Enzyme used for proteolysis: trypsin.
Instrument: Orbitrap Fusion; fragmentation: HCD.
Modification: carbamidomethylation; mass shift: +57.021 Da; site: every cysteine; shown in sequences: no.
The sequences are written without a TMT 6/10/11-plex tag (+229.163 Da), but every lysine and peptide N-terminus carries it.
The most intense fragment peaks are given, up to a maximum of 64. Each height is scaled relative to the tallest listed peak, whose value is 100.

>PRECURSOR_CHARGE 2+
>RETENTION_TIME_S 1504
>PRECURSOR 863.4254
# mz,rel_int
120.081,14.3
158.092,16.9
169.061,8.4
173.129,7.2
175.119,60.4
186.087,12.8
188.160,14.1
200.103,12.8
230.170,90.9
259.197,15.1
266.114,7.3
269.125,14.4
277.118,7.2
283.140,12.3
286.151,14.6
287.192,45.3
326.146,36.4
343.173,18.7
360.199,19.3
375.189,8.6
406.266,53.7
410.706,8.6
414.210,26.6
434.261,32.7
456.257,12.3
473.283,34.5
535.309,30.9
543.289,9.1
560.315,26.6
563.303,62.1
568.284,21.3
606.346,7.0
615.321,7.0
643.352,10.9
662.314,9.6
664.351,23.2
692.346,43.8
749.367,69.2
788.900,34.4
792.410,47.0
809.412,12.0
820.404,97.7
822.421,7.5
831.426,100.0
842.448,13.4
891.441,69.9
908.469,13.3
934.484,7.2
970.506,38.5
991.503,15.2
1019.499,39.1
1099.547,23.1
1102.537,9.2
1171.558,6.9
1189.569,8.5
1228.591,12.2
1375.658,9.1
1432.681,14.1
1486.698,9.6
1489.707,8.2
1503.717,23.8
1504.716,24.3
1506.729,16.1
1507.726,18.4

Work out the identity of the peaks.
120.081 = F immonium, 158.092 = y1-NH3, 175.119 = y1, 186.087 = int GQ, 200.103 = int AQ, 230.170 = whole tag, 259.197 = a1, 277.118 = int FE, 286.151 = y2-NH3, 287.192 = b1, 343.173 = y3-NH3, 360.199 = y3, 406.266 = a2, 434.261 = b2, 456.257 = y4-NH3, 473.283 = y4, 535.309 = a3, 543.289 = y5-NH3, 560.315 = y5, 563.303 = b3, 643.352 = y6-CH4SO, 664.351 = a4, 692.346 = b4, 749.367 = b5, 792.410 = a6, 820.404 = b6, 831.426 = parent-CH4SO^2+, 842.448 = y8-CH4SO, 891.441 = b7, 970.506 = y10-CH4SO, 991.503 = a8, 1019.499 = b8, 1099.547 = y11-CH4SO, 1102.537 = b9-CH4SO, 1189.569 = b10-CH4SO, 1228.591 = y12-CH4SO, 1375.658 = y13-CH4SO

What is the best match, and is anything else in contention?
GFEEGAAQM[Oxidation]SLGQR
How sure: very strong

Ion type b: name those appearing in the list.
b1, b2, b3, b4, b5, b6, b7 and b8.

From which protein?
Peptidyl-prolyl cis-trans isomerase FKBP1B (Fkbp1b, P97534), residues 59 to 72.

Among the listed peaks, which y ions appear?
y1, y3, y4 and y5.

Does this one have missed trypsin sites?
Missed sites: 0.